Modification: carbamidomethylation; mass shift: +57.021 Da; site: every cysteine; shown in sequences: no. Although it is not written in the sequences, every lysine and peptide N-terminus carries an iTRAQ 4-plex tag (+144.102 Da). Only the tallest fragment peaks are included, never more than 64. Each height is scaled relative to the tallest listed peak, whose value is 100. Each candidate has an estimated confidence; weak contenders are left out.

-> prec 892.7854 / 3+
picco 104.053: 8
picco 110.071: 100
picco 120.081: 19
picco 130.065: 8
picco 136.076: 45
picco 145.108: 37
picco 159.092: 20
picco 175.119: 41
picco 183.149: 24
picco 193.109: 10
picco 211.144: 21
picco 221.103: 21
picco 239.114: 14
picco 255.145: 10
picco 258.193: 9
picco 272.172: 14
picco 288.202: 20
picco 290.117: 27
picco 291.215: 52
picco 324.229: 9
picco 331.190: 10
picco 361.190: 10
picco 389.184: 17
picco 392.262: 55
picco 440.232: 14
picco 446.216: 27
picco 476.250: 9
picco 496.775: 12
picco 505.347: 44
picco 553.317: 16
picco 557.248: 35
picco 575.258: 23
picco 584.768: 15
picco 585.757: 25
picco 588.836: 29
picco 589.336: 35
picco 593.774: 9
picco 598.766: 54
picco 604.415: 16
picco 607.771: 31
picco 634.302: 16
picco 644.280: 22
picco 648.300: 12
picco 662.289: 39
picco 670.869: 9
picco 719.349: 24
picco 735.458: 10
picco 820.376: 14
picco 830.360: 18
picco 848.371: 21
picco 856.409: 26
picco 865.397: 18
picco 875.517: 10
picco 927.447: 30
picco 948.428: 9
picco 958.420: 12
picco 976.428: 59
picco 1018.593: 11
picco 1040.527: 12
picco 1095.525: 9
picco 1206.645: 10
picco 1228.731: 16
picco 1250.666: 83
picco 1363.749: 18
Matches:
  WDESWQHTVLPLLAHSQMTPR: secure, 99%
Modified residues: only the fixed ones | Intensity explained: 60% | Bonds covered: 16 of 20 | Protein: Chitobiosyldiphosphodolichol beta-mannosyltransferase (Alg1, Q921Q3) | Protein positions: 449-469 | Taxon: Mus musculus | Precursor neutral mass: 2675.334 Da | Stretches of unproven order: P11-L12, S16-T19
Fragment ions: 104.053 is immonium M, 110.071 is immonium H, 145.108 is whole tag, 159.092 is immonium W, 175.119 is y1, 183.149 is internal-LP-CO, 211.144 is internal-LP, 221.103 is internal-HT-H2O, 239.114 is internal-HT, 255.145 is y2-NH3, 272.172 is y2, 324.229 is internal-LPL, 331.190 is b1, 446.216 is b2, 557.248 is b7++, 575.258 is b3, 598.766 is b8-H2O++, 607.771 is b8++, 644.280 is b4-H2O, 648.300 is b9-H2O++, 662.289 is b4, 719.349 is y6, 820.376 is a5, 830.360 is b5-H2O, 848.371 is b5, 856.409 is y7, 927.447 is y8, 948.428 is a6, 958.420 is b6-H2O, 976.428 is b6, 1040.527 is y9, 1250.666 is y11, 1363.749 is y12

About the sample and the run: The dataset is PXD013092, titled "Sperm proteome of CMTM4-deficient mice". Biological source: Mus musculus. The proteins had been digested by trypsin. The experiment used Q Exactive as its mass spectrometer.